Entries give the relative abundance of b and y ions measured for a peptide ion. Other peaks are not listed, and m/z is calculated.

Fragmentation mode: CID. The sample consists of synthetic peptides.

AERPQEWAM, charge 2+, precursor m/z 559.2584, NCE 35
201.087 (2) b2,
221.095 (10) y2,
357.188 (12) b3,
407.175 (7) y3,
449.214 (9) b7^2,
459.219 (1) y7^2,
484.733 (100) b8^2,
536.217 (5) y4,
582.299 (6) b5,
711.342 (13) b6,
761.329 (12) y6,
897.421 (29) b7,
917.430 (3) y7,
968.458 (24) b8

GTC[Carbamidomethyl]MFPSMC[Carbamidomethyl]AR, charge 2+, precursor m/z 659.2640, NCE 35
246.156 (1) y2,
319.107 (6) b3,
406.187 (7) y3,
450.148 (6) b4,
537.227 (4) y4,
580.229 (23) y9^2,
597.216 (45) b5,
624.259 (6) y5,
630.753 (17) y10^2,
694.269 (2) b6,
721.312 (100) y6,
781.301 (1) b7,
868.380 (30) y7,
912.341 (4) b8,
999.421 (11) y8,
1072.372 (1) b9,
1143.409 (3) b10

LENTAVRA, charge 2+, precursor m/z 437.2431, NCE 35
243.134 (53) b2,
246.156 (12) y2,
316.180 (3) y6^2,
345.224 (26) y3,
357.177 (7) b3,
380.701 (6) y7^2,
392.719 (21) b7^2,
416.262 (23) y4,
458.225 (6) b4,
517.309 (16) y5,
529.262 (9) b5,
628.330 (5) b6,
631.352 (100) y6,
760.395 (5) y7

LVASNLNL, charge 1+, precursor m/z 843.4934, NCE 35
284.197 (3) b3,
359.229 (4) y3,
371.229 (1) b4,
473.272 (7) y4,
485.272 (19) b5,
560.304 (30) y5,
598.356 (100) b6,
631.341 (63) y6,
712.399 (72) b7,
730.409 (10) y7